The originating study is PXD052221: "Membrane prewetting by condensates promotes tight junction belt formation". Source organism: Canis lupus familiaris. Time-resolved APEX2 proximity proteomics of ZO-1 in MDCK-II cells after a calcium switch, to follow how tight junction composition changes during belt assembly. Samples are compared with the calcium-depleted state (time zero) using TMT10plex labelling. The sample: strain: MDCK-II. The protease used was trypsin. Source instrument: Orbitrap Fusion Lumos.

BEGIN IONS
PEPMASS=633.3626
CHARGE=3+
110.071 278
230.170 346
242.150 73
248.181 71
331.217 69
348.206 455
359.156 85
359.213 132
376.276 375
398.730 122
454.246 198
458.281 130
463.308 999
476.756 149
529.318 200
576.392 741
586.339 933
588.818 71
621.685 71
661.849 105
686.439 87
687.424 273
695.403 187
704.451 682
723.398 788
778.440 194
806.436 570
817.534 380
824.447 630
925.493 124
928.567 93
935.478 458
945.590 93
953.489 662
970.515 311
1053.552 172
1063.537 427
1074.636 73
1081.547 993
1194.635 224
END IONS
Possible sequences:
1) [TMT6plex]-EVAGHTEQLQISK[TMT6plex] (confidence 99%)
Modified residues: a TMT 6/10/11-plex tag on the N-terminus and a TMT 6/10/11-plex tag on K13 | Error: -0.8 ppm | Bonds covered: 12 of 12 | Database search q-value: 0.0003 | Taxon: Canis lupus
Peak annotations:
110.071  Imm-H
230.170  tag ion
242.150  int. QL
331.217  a1
359.156  int. TEQ
359.213  b1
376.276  y1
458.281  b2
463.308  y2
529.318  b3
576.392  y3
586.339  b4
588.818  b9-H2O²⁺
661.849  b10²⁺
686.439  y4-H2O
687.424  y4-NH3
695.403  a5
704.451  y4
723.398  b5
806.436  b6-H2O
817.534  y5
824.447  b6
925.493  a7
928.567  y6-NH3
935.478  b7-H2O
945.590  y6
953.489  b7
1053.552  a8
1063.537  b8-H2O
1074.636  y7
1081.547  b8
1194.635  b9